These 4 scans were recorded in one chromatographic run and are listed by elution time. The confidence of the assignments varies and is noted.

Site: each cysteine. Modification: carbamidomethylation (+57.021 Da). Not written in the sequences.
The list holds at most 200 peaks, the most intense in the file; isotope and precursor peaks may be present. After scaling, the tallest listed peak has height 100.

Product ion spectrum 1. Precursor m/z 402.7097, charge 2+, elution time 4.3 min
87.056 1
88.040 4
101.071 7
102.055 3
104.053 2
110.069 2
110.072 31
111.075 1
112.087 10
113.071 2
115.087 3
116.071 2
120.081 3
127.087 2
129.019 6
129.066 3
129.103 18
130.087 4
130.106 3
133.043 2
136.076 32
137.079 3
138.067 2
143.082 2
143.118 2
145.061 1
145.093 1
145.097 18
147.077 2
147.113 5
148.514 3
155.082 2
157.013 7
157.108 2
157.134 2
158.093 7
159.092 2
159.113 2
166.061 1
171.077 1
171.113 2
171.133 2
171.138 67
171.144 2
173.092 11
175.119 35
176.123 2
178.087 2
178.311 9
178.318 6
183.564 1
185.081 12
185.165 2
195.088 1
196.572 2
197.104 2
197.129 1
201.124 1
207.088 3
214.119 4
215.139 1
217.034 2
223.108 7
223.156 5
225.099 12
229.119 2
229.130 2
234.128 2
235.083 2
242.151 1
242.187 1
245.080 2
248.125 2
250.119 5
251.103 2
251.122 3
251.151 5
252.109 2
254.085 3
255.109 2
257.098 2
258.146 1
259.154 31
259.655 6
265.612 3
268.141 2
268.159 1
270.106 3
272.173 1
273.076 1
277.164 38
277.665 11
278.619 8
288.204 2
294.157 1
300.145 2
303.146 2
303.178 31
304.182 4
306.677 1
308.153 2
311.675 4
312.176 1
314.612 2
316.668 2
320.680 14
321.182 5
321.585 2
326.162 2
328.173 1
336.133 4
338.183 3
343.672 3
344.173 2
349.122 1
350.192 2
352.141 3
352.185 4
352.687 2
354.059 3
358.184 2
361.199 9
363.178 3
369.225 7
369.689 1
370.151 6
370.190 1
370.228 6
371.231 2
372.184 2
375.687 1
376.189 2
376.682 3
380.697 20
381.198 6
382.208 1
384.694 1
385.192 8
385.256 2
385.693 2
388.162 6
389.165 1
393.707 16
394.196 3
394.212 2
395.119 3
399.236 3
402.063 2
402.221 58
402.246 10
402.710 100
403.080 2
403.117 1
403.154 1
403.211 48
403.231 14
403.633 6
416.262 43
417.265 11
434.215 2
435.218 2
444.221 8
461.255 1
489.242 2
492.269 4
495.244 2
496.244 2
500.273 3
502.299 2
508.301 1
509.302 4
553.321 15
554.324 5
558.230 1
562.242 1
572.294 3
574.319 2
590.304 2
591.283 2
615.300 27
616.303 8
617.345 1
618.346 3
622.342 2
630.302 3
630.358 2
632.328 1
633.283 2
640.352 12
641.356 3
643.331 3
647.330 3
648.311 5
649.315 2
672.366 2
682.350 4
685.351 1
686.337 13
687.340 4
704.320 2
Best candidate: YSHLGAR with an M+1 precursor
Reliability: 40%
Not ruled out: another sequence or form 60%
Ion assignments:
110.072 Imm-H
111.075 Imm-H isotope
112.087 Imm-R-17
136.076 Imm-Y
137.079 Imm-Y isotope
157.108 y1-18
158.093 y1-17
175.119 y1
176.123 y1 isotope
223.108 a2
229.130 y2-17
242.151 int LGA
251.103 b2
277.164 y5^2+
277.665 y5^2+ isotope
303.178 y3
304.182 y3 isotope
311.675 y6-18^2+
312.176 y6-18^2+ isotope
320.680 y6^2+
321.182 y6^2+ isotope
338.183 int SHL
370.151 b3-18
388.162 b3
389.165 b3 isotope
399.236 y4-17
416.262 y4
417.265 y4 isotope
553.321 y5
554.324 y5 isotope
622.342 y6-18
640.352 y6
641.356 y6 isotope

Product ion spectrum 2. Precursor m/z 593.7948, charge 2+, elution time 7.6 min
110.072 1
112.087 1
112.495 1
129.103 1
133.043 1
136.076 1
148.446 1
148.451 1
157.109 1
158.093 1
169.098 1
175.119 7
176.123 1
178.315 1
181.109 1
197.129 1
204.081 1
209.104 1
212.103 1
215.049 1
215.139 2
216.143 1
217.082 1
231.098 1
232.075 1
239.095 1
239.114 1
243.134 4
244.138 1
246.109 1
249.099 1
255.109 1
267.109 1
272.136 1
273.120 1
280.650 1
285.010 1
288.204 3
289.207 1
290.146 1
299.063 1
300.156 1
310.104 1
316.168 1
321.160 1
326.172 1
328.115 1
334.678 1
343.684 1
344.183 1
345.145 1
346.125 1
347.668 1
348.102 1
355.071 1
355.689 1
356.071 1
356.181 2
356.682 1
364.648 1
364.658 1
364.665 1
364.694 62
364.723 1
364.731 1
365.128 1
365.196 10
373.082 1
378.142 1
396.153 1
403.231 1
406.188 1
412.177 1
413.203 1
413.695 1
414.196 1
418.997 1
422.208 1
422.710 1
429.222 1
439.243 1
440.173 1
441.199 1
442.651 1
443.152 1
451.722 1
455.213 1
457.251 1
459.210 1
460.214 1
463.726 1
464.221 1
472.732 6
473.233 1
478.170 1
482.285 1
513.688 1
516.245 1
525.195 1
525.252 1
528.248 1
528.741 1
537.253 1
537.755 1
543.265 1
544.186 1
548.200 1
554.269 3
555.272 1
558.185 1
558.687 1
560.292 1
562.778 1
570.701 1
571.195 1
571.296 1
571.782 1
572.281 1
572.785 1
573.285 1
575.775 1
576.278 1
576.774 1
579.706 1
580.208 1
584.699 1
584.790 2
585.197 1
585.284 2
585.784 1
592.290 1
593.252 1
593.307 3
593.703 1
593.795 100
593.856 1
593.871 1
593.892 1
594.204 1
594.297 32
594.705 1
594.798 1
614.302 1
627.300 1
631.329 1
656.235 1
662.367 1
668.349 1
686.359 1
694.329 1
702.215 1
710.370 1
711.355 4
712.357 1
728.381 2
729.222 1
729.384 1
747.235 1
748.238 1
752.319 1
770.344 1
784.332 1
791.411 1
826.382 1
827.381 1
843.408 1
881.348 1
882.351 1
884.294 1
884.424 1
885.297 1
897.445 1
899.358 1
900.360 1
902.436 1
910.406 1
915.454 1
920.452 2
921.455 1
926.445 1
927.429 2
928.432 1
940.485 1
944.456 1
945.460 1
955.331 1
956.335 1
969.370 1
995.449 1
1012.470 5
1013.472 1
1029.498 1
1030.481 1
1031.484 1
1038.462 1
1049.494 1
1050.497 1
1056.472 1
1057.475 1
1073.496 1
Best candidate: IETDPANRDR
Reliability: 85%
Not ruled out: another sequence or form 15%
Precursor error: +1.0 ppm
Bonds covered: 8 of 9
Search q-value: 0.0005
Residues the ladder does not order: N7-R8
Ion assignments:
112.087 Imm-R-17
157.109 y1-18
158.093 y1-17
169.098 int PA
175.119 y1
176.123 y1 isotope
215.139 a2
216.143 a2 isotope
217.082 int TD
231.098 int ET
243.134 b2
244.138 b2 isotope
272.136 y2-18
273.120 y2-17
290.146 y2
316.168 y5^2+
326.172 b3-18
328.115 int ETD-18
344.183 b3
346.125 int ETD
355.689 y6-18^2+
356.181 y6-17^2+
356.682 y6-17^2+ isotope
364.694 y6^2+
413.203 y7-18^2+
413.695 y7-17^2+
414.196 y7-17^2+ isotope
422.208 y7^2+
422.710 y7^2+ isotope
429.222 y3-17
439.243 int PANR
441.199 b4-18
459.210 b4
460.214 b4 isotope
463.726 y8-18^2+
464.221 y8-17^2+
472.732 y8^2+
473.233 y8^2+ isotope
528.248 y9-18^2+
528.741 y9-17^2+
537.253 y9^2+
537.755 y9^2+ isotope
543.265 y4-17
554.269 int PANRD
555.272 int PANRD isotope
560.292 y4
584.790 prec-18^2+
593.795 prec^2+
614.302 y5-17
627.300 b6
631.329 y5
710.370 y6-18
711.355 y6-17
712.357 y6-17 isotope
728.381 y6
729.384 y6 isotope
826.382 y7-17
827.381 y7-17 isotope
843.408 y7
897.445 b8
926.445 y8-18
927.429 y8-17
928.432 y8-17 isotope
944.456 y8
945.460 y8 isotope
995.449 b9-17
1012.470 b9
1013.472 b9 isotope
1056.472 y9-17
1057.475 y9-17 isotope
1073.496 y9

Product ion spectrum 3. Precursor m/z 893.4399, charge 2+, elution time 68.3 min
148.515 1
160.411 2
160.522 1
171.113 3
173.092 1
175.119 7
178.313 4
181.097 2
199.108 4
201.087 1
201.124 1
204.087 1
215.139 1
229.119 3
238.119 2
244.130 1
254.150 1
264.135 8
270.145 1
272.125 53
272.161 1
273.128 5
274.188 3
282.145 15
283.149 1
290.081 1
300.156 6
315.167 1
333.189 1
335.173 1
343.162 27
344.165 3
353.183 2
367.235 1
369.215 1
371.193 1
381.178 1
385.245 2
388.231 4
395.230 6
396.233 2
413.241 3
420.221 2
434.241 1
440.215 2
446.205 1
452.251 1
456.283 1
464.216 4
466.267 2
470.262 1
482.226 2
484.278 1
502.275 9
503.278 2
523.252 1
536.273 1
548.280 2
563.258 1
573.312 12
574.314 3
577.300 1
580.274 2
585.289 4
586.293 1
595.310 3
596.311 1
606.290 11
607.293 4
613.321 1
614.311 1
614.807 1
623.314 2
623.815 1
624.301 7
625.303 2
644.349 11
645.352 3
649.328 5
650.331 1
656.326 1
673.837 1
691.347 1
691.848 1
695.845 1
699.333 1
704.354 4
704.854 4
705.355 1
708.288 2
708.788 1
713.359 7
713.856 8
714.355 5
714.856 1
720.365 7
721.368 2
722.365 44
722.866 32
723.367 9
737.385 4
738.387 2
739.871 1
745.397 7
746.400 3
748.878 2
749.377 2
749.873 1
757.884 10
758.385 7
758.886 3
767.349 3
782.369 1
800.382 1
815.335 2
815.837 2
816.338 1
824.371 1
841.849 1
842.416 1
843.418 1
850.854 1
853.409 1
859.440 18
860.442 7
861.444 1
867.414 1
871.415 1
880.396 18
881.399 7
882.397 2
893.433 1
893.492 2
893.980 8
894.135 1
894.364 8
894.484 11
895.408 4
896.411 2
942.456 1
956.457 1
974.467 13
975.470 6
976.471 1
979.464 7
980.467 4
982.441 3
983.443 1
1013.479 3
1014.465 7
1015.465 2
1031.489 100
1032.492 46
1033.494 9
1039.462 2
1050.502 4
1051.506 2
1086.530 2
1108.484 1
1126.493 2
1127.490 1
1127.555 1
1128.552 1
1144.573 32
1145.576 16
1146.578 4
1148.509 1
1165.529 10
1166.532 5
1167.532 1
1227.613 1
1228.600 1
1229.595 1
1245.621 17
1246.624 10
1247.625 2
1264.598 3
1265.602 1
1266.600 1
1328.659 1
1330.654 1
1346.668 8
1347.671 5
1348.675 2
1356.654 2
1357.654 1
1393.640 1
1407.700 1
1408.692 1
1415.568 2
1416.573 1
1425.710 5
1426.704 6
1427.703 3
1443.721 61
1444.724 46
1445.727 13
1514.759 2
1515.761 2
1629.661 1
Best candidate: (+43.01)-VEAPTTLGDNTAANNVR
Reliability: 85%
Not ruled out: another sequence or form 15%
Precursor error: -0.0 ppm
Bonds covered: 15 of 16
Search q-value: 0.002
Species: Homo sapiens
Residues the ladder does not order: V1-E2
Ion assignments:
171.113 int LG
173.092 int TA
175.119 y1
181.097 int PT-18
199.108 int PT
201.087 int EA
215.139 int TL
244.130 a2
254.150 int TLG-18
270.145 int APT
272.125 b2
272.161 int TLG
273.128 b2 isotope
274.188 y2
282.145 int PTT-18
283.149 int PTT-18 isotope
300.156 int PTT
315.167 a3
343.162 b3
344.165 b3 isotope
371.193 int APTT
388.231 y3
413.241 int PTTL
440.215 b4
470.262 int PTTLG
502.275 y4
503.278 y4 isotope
523.252 b5-18
573.312 y5
574.314 y5 isotope
585.289 int PTTLGD
586.293 int PTTLGD isotope
614.311 y12-18^2+
614.807 y12-18^2+ isotope
623.314 y12^2+
623.815 y12^2+ isotope
624.301 b6-18
625.303 b6-18 isotope
644.349 y6
645.352 y6 isotope
673.837 y13^2+
713.359 y14-18^2+
713.856 y14-17^2+
714.355 y14-17^2+ isotope
714.856 y14-17^2+ 2nd isotope
722.365 y14^2+
722.866 y14^2+ isotope
723.367 y14^2+ 2nd isotope
737.385 b7-18
738.387 b7-18 isotope
745.397 y7
746.400 y7 isotope
748.878 y15-18^2+
749.377 y15-17^2+
749.873 y15-17^2+ isotope
757.884 y15^2+
758.385 y15^2+ isotope
758.886 y15^2+ 2nd isotope
842.416 y8-17
843.418 y8-17 isotope
859.440 y8
860.442 y8 isotope
861.444 y8 2nd isotope
956.457 y9-18
974.467 y9
975.470 y9 isotope
976.471 y9 2nd isotope
1013.479 y10-18
1014.465 y10-17
1015.465 y10-17 isotope
1031.489 y10
1032.492 y10 isotope
1033.494 y10 2nd isotope
1127.555 y11-17
1128.552 y11-17 isotope
1144.573 y11
1145.576 y11 isotope
1146.578 y11 2nd isotope
1227.613 y12-18
1228.600 y12-17
1229.595 y12-17 isotope
1245.621 y12
1246.624 y12 isotope
1247.625 y12 2nd isotope
1328.659 y13-18
1346.668 y13
1347.671 y13 isotope
1348.675 y13 2nd isotope
1425.710 y14-18
1426.704 y14-17
1427.703 y14-17 isotope
1443.721 y14
1444.724 y14 isotope
1445.727 y14 2nd isotope
1514.759 y15
1515.761 y15 isotope

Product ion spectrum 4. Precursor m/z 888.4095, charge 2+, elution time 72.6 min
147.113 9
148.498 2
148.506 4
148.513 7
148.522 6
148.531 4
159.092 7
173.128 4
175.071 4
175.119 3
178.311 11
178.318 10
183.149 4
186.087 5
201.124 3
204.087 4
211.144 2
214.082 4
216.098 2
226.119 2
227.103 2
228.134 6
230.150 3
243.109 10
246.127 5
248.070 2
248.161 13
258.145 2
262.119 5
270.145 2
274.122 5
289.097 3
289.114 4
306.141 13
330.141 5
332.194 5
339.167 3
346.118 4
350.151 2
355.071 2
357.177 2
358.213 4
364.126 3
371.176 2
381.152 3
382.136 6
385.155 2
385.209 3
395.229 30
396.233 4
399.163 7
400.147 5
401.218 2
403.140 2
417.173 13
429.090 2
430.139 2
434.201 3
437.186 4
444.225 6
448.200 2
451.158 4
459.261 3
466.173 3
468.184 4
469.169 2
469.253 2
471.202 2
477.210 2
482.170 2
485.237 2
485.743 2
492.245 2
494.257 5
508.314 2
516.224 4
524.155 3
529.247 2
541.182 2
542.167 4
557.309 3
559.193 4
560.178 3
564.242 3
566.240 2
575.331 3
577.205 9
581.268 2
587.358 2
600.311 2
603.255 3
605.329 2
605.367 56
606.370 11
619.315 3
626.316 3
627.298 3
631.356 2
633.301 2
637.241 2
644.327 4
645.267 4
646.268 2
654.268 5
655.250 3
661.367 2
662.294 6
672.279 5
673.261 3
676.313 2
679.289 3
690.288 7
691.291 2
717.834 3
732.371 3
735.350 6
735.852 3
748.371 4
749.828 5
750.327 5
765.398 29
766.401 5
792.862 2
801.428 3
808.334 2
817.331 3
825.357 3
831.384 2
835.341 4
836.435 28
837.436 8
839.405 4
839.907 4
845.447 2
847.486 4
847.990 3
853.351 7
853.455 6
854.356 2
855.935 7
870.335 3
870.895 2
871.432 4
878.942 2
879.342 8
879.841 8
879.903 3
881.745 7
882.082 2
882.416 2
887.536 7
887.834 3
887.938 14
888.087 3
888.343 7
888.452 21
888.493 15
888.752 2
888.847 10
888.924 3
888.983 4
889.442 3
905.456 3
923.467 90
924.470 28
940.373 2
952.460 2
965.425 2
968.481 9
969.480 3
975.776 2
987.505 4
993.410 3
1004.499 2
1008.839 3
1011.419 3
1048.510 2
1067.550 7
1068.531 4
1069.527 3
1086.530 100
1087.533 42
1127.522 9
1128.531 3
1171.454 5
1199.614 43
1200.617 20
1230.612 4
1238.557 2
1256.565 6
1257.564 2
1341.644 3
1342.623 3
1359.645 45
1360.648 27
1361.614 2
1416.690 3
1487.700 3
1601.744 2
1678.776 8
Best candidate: SSGGQCLYSACPIFTK
Reliability: 99%
Precursor error: +1.5 ppm
Bonds covered: 13 of 15
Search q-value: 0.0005
Species: Homo sapiens
Residues the ladder does not order: none
Ion assignments:
147.113 y1
175.071 b2
183.149 int PI-28
186.087 int GQ
211.144 int PI
214.082 b3-18
230.150 y2-18
243.109 int GGQ
246.127 int CL-28
248.161 y2
274.122 int CL
289.097 int QC
289.114 b4
330.141 int SGGQ
346.118 int GQC
358.213 int PIF
371.176 int CPI
395.229 y3
396.233 y3 isotope
399.163 b5-18
400.147 b5-17
403.140 int GGQC
417.173 b5
437.186 int CLY
459.261 int PIFT
482.170 int YSAC
508.314 y4
559.193 b6-18
560.178 b6-17
577.205 b6
587.358 y5-18
600.311 y10^2+
605.367 y5
606.370 y5 isotope
662.294 a7
672.279 b7-18
673.261 b7-17
690.288 b7
691.291 b7 isotope
735.350 y12-18^2+
735.852 y12-18^2+ isotope
748.371 y6-17
765.398 y6
766.401 y6 isotope
792.862 y14-17^2+
825.357 a8
835.341 b8-18
836.435 y7
837.436 y7 isotope
853.351 b8
854.356 b8 isotope
879.903 prec-17^2+
905.456 y8-18
923.467 y8
924.470 y8 isotope
993.410 b10-18
1011.419 b10
1086.530 y9
1087.533 y9 isotope
1171.454 b11
1199.614 y10
1200.617 y10 isotope
1341.644 y11-18
1342.623 y11-17
1359.645 y11
1360.648 y11 isotope
1487.700 y12
1601.744 y14

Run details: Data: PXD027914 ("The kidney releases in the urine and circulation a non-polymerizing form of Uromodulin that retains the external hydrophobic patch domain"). The sample originates from Homo sapiens. The study asks whether a non-polymerizing form of uromodulin that keeps the external hydrophobic patch (THP+EHP) exists in urine and serum. Uromodulin was immunoprecipitated from human urine (after removing polymerizing THP) or from serum and digested with trypsin or chymotrypsin to map its C terminus by LC-MS/MS with different fragmentation modes. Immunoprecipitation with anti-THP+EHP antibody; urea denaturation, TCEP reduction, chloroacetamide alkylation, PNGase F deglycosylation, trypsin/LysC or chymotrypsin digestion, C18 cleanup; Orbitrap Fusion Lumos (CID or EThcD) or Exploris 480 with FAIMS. Sample conditions: method: Orbitrap Fusion Lumos, trypsin digest, EThcD. Digestion enzyme: trypsin. Spectra were acquired by HCD fragmentation.